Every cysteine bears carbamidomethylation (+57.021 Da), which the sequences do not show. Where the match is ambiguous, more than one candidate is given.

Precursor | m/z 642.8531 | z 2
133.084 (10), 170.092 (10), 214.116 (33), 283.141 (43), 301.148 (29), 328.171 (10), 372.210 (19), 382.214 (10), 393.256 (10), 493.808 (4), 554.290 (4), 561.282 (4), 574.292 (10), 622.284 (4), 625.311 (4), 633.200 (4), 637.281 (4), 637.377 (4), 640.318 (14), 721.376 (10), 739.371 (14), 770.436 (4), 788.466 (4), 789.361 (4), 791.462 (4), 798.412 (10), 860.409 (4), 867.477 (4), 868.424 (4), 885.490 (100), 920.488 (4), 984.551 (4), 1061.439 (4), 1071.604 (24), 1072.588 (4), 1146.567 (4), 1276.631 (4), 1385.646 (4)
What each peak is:
* 393.256 = y3
* 885.490 = y7
* 984.551 = y8
* 1071.604 = y9
* 214.116 = b2
* 301.148 = b3
* 770.436 = y6-H2O
* 867.477 = y7-H2O
* 283.141 = b3-H2O
* 382.214 = b4-H2O
Best hit: VNSVPTFFFVK 90%
PTMs: none | Precursor mass error: +0.2 ppm

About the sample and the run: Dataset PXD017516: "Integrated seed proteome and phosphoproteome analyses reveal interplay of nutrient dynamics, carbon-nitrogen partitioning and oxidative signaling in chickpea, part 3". The sample analysed here came from Cicer arietinum. Phenol extraction with methanolic ammonium acetate precipitation, TFE-based in-solution trypsin digestion, TiO2 phosphopeptide enrichment; LC-MS/MS on TripleTOF 6600. The sample: material: seed; extract: TiO2 phosphopeptide enrichment. The enzyme used for digestion was trypsin. Instrument for these spectra: TripleTOF 6600.